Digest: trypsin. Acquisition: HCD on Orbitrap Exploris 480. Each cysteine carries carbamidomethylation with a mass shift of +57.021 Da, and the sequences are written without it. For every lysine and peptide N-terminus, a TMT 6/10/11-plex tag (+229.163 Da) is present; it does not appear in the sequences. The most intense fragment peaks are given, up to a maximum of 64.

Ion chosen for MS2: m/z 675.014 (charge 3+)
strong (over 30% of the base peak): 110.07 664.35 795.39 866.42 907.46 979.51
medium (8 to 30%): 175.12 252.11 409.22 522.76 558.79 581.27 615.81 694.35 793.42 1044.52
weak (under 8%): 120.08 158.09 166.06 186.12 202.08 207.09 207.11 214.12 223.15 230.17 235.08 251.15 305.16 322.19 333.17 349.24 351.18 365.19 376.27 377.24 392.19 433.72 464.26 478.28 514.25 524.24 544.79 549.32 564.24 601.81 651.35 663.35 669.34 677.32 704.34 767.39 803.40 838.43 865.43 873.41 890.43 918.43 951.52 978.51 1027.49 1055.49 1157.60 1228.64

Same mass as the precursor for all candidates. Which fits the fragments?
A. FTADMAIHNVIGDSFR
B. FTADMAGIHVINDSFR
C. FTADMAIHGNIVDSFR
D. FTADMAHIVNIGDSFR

A, namely FTADMAIHNVIGDSFR. Count of matched b and y ions: 21 for A, 12 for B, 17 for C and 16 for D.

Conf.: 0.99
Marked peaks:
Imm-H: 110.07
b6: 866.42
b4: 664.35
y8: 907.46
b7: 979.51
b5: 795.39
y6: 694.35
y3: 409.22
y7: 793.42
y9: 1044.52
y5: 581.27
b9²⁺: 615.81
int. HN: 252.11
b8²⁺: 558.79
y9²⁺: 522.76
y1: 175.12
a6: 838.43
y8-NH3: 890.43
Imm-F: 120.08
cleaved tag: 230.17
a7: 951.52
b1: 377.24
int. HNV: 351.18
b3: 549.32
y1-NH3: 158.09
y10: 1157.60
y9-NH3: 1027.49
b2: 478.28
int. NV: 214.12
int. IH: 251.15
int. NV-CO: 186.12
y2-NH3: 305.16
y9-NH3²⁺: 514.25
y2: 322.19
y5-NH3: 564.24
y6-NH3: 677.32
y4: 524.24
int. IHNV: 464.26
a5: 767.39
y11: 1228.64
y3-NH3: 392.19
int. IHN: 365.19
int. IH-CO: 223.15
precursor-NH3³⁺: 669.34
a1: 349.24